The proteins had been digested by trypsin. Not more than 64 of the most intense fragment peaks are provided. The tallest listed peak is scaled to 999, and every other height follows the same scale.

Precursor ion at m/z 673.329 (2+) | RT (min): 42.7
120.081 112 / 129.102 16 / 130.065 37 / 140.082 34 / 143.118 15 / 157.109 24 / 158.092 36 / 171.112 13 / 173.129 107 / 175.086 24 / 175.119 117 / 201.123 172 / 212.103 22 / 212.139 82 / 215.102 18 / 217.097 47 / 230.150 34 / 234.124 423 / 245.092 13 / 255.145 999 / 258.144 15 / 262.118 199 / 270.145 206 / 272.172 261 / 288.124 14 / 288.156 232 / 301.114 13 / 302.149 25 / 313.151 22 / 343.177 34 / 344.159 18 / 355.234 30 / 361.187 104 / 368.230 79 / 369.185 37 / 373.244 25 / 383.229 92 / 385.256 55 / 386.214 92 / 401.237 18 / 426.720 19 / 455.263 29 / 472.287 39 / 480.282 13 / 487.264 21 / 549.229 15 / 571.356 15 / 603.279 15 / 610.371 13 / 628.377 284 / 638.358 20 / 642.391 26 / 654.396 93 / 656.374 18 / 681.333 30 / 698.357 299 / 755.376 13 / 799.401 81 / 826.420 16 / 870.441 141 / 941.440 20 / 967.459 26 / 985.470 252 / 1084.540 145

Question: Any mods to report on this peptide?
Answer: None to report.

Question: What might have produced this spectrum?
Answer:
  NFVDATPNTPGGR (secure, 99%)

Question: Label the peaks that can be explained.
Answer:
mz,ion
175.119,y1
386.214,y4
487.264,y5
698.357,y7
799.401,y8
870.441,y9
985.470,y10
1084.540,y11
262.118,b2
361.187,b3
157.109,y1-H2O
158.092,y1-NH3
369.185,y4-NH3
681.333,y7-NH3
426.720,y9-H2O++
967.459,y10-H2O
245.092,b2-NH3
343.177,b3-H2O
344.159,b3-NH3
234.124,a2
212.103,int. PGG
270.145,int. ATP
313.151,int. TPN
120.081,Imm-F

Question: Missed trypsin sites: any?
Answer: No missed cleavages.

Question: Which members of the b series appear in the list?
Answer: b2 and b3.

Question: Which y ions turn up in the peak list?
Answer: y1, y4, y5, y7, y8, y9, y10 and y11.

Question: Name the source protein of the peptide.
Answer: RCR-type E3 ubiquitin transferase (PTSG_11546, F2TVK2, Salpingoeca rosetta), residues 2249 to 2261.